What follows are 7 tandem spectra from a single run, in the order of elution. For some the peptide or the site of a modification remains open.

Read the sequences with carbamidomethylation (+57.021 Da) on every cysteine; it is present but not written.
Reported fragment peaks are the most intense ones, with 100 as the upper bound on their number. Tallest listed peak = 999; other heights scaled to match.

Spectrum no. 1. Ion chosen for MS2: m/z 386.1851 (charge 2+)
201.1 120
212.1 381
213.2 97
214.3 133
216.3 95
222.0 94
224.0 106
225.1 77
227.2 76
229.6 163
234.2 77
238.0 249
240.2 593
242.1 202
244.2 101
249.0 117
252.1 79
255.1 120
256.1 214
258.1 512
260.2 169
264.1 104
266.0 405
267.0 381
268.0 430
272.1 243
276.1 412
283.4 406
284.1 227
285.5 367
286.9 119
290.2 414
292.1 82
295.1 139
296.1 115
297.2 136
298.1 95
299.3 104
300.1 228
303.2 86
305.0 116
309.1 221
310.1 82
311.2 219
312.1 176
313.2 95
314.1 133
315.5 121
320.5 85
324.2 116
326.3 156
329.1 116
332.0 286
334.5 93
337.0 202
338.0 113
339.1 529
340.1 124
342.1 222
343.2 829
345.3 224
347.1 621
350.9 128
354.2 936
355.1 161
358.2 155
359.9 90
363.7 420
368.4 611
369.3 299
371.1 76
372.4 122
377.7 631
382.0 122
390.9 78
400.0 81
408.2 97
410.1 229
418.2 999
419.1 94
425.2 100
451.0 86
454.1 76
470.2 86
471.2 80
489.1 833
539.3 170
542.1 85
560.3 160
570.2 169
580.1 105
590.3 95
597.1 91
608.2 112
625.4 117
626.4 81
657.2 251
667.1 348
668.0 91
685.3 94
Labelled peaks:
y2 276.1
y3 347.1
y4 418.2
y5 489.1
y6 560.3
y7 657.2
b2 212.1
b4 354.2
b5 425.2
b7 625.4
b3-NH3 266.0
a3 255.1
b4 isotope 355.1
y4 isotope 419.1
Proposed peptide: ND(-h2o)AAAAEK
Match confidence: 90%
Formula: C31H50N10O13
Calculated mass: 770.3559 Da
Matched intensity: 26%
Backbone bonds with an ion: 7 of 7
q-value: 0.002
Protein match: Major biofilm matrix component (tasA, P54507)
Observed mass: 770.356 Da
Order not shown by the fragments: none

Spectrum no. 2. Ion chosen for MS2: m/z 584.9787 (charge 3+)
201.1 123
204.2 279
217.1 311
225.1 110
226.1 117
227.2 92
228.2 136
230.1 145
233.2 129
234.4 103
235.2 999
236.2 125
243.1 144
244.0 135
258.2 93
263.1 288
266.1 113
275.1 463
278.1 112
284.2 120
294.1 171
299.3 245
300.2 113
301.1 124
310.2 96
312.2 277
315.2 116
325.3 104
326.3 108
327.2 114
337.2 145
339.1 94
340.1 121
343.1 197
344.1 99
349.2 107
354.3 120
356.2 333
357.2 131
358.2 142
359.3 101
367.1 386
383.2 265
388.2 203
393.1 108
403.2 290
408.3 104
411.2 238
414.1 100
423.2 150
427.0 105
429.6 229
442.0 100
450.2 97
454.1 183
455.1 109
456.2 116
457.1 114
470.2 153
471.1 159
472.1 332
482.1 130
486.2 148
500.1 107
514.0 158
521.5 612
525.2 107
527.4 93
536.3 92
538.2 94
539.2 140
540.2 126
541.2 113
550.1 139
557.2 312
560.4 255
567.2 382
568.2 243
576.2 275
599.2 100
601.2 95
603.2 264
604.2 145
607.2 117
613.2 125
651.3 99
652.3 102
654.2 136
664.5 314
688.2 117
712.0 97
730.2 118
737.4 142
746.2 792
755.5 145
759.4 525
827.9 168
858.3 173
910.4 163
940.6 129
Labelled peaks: no assignments
Proposed peptide: no reliable match
Observed mass: 1751.914 Da

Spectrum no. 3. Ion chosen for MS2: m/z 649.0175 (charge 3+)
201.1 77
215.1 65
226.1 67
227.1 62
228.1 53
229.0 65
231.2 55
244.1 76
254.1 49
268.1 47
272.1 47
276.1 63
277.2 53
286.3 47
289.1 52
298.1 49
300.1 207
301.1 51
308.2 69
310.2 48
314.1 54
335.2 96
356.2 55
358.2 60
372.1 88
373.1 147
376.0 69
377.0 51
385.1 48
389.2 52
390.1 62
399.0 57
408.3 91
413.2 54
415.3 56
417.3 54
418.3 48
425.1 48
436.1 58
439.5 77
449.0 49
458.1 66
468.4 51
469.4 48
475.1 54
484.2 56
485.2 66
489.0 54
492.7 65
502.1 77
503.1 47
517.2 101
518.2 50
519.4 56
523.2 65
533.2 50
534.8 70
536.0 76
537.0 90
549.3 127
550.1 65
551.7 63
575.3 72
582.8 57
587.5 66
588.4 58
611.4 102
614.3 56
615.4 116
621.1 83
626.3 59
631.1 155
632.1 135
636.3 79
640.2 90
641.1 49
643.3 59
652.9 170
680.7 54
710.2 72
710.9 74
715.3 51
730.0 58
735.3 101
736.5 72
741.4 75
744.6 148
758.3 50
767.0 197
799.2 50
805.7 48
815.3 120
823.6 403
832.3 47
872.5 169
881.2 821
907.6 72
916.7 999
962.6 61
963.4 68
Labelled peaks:
y3 417.3
y4 615.4
y5 744.6
y6 815.3
y6++ 408.3
y7 962.6
y8++ 517.2
y10++ 652.9
y12++ 767.0
y13++ 823.6
y14++ 881.2
y15++ 916.7
y15+++ 611.4
b3 300.1
b4 413.2
Proposed peptide: IADLLDRDAFAEK(but)LER
Match confidence: 75%
Also possible: other (confidence 25%)
Observed mass: 1944.031 Da

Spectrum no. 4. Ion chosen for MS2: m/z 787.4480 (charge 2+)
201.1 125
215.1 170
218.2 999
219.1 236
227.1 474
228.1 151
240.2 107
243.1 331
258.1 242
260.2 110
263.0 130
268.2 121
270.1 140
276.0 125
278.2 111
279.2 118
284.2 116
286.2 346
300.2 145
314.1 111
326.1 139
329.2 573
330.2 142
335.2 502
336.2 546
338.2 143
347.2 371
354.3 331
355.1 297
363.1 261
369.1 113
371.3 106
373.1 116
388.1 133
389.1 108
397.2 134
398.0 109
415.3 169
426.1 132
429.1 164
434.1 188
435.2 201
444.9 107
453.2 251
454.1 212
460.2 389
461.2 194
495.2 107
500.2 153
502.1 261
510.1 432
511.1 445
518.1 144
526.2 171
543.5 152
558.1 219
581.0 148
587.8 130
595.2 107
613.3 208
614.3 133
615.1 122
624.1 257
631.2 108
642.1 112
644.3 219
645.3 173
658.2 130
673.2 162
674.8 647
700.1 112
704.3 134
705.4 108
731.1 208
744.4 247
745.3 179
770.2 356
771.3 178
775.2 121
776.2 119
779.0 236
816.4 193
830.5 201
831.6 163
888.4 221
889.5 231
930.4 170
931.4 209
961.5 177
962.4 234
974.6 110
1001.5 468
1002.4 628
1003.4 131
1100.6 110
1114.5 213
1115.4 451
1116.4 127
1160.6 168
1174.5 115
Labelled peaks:
y2 218.2
y3 347.2
y4 460.2
y6 644.3
y8 830.5
y9 961.5
y12++ 674.8
y13++ 731.1
b2 227.1
b4 415.3
b5 613.3
b6 744.4
b8 930.4
b9 1001.5
y2-NH3 201.1
b4-H2O 397.2
a3 300.2
Proposed peptide: LLTSK(but)MADAILEAK
Match confidence: 80%
Also possible: other (confidence 20%)
Observed mass: 1572.881 Da

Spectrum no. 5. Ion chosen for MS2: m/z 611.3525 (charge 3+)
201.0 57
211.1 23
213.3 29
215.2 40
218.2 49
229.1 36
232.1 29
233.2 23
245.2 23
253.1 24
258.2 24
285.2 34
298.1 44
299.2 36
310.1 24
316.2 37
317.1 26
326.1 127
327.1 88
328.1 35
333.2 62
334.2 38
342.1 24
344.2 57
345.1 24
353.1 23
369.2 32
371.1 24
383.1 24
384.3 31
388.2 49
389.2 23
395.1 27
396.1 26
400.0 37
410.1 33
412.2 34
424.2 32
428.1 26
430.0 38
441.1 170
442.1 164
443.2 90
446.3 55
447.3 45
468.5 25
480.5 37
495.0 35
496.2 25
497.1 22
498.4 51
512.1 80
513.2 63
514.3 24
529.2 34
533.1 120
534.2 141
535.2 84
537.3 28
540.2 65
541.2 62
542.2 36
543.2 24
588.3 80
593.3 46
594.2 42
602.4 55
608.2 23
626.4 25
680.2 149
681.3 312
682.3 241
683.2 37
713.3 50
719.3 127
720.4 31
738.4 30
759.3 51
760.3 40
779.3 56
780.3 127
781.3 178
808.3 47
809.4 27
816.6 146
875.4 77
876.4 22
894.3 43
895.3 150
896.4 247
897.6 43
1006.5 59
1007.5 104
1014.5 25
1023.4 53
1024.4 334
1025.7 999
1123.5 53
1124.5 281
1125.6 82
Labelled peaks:
y2 218.2
y4 388.2
y6 588.3
y7 719.3
y9 875.4
y10 1006.5
y15++ 816.6
b4 428.1
b5 626.4
b6 713.3
b9 1014.5
y7 isotope 720.4
y9 isotope 876.4
Proposed peptide: TVNLK(but)SIMGVMSLGIAK
Match confidence: 30%
Also possible: other (confidence 70%)
Observed mass: 1831.036 Da

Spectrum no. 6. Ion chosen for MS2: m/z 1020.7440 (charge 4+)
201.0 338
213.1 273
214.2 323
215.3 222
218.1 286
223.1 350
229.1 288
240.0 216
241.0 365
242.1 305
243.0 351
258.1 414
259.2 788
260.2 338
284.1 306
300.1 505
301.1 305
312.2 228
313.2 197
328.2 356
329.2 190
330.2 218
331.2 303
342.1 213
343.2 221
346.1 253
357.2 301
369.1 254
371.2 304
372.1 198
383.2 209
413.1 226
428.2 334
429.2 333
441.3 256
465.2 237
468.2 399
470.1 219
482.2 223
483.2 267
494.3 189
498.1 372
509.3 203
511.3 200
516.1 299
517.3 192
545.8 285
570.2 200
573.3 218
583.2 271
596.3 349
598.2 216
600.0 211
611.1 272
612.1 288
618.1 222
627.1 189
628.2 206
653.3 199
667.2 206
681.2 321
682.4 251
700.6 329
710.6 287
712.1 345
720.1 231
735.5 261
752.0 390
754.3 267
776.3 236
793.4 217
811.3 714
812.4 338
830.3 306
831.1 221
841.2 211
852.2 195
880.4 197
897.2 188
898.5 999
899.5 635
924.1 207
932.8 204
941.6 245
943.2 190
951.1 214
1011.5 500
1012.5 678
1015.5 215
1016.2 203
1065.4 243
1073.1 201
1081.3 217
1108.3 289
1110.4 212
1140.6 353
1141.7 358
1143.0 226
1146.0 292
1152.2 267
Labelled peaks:
y2 218.1
y3 331.2
y4 468.2
y5 596.3
y6 667.2
y7 754.3
y8 811.3
y9 898.5
y10 1011.5
y11 1140.6
y18++ 951.1
y19++ 1015.5
b3 300.1
b5 516.1
y8-H2O 793.4
y9-H2O 880.4
y8 isotope 812.4
y9 isotope 899.5
Proposed peptide: GLEESIESINQHTDGQAAAVEQISATMQ(deam)EISGSAQHLAK
Match confidence: 40%
Also possible: GLEESIESINQHTDGQAAAVEQ(deam)ISATMQEISGSAQHLAK (confidence 30%); GLEESIESIN(deam)QHTDGQAAAVEQISATMQEISGSAQHLAK (confidence 5%); other (confidence 25%)
These differ only in where the modification sits.
Observed mass: 4078.947 Da

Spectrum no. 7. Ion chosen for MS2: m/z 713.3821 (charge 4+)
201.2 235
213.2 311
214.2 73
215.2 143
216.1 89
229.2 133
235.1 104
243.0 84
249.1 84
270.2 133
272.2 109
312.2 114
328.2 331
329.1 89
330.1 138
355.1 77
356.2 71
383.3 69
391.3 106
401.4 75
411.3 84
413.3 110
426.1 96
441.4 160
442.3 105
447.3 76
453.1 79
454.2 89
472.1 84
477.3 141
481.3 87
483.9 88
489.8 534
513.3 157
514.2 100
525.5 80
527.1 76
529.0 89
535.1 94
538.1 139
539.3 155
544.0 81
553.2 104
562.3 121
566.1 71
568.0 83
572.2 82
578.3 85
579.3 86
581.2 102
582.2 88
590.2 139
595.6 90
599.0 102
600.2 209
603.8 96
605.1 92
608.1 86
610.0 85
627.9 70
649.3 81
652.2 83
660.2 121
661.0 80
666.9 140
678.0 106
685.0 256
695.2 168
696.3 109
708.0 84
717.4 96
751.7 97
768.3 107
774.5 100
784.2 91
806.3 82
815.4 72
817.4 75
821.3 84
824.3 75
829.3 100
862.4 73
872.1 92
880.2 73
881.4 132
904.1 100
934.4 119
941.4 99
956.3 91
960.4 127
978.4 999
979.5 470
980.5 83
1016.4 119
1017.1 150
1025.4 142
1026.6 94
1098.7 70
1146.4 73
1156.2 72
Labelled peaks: no assignments
Proposed peptide: not identified
Observed mass: 2849.499 Da

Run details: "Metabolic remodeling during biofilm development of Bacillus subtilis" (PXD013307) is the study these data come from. The biological source of the sample is Bacillus subtilis subsp. subtilis NCIB 3610 = ATCC 6051 = DSM 10. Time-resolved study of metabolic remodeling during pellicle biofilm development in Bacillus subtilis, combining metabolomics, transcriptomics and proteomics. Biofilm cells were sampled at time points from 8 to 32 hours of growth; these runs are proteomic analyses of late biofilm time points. Experimental condition: strain: NCIB 3610; material: pellicle biofilm cells; time: 28 h. Proteins were cut into peptides with trypsin. Note that fragmentation was by HCD. MS2 resolution: low (0.5 m/z tolerance).